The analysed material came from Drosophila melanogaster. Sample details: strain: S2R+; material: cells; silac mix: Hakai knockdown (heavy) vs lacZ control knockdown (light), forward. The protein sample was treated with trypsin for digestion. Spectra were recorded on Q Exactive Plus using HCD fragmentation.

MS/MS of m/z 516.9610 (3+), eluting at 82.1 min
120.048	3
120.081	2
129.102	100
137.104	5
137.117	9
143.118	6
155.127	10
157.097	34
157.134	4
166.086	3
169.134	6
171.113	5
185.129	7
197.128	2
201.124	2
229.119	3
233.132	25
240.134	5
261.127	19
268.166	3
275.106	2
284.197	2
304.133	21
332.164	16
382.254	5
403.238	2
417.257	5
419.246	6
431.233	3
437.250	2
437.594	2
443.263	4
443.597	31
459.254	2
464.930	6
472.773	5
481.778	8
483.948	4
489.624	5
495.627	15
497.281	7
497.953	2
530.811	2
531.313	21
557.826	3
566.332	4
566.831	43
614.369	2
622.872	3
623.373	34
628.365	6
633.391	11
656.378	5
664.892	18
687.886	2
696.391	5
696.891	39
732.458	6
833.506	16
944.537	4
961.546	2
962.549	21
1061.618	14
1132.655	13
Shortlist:
* GVM[Oxidation]LAVETVK[Label:13C(6)15N(2)]DNLK[Label:13C(6)15N(2)], very strong, 99%
Formula: C54[13C]12H117N13[15N]4O22S
Monoisotopic mass: 1547.8564 Da
Precursor mass error: +3.1 ppm
Bonds covered: 12 of 13
Taxon: Drosophila melanogaster
Measured neutral mass: 1547.861 Da
Residues the ladder does not order: N12-L13
Peak labels: 155.127 = y1, 382.254 = y3, 497.281 = y4, 633.391 = y5, 732.458 = y6, 833.506 = y7, 417.257 = y7++, 962.549 = y8, 481.778 = y8++, 1061.618 = y9, 531.313 = y9++, 1132.655 = y10, 566.831 = y10++, 623.373 = y11++, 696.891 = y12++, 464.930 = y12+++, 497.953 = y13+++, 157.097 = b2, 304.133 = b3, 137.117 = y1-H2O, 944.537 = y8-H2O, 472.773 = y8-H2O++, 557.826 = y10-H2O++, 614.369 = y11-H2O++, 664.892 = y12-CH4SO++, 687.886 = y12-H2O++, 240.134 = b3-CH4SO, 129.102 = a2, 495.627 = precursor-CH4SO+++, 143.118 = internal AV-CO, 157.134 = internal LA-CO, 171.113 = internal AV, 185.129 = internal LA, 201.124 = internal TV, 229.119 = internal VE, 233.132 = internal M[Oxidation]L-CO, 261.127 = internal M[Oxidation]L, 284.197 = internal LAV, 332.164 = internal M[Oxidation]LA, 431.233 = internal VM[Oxidation]LA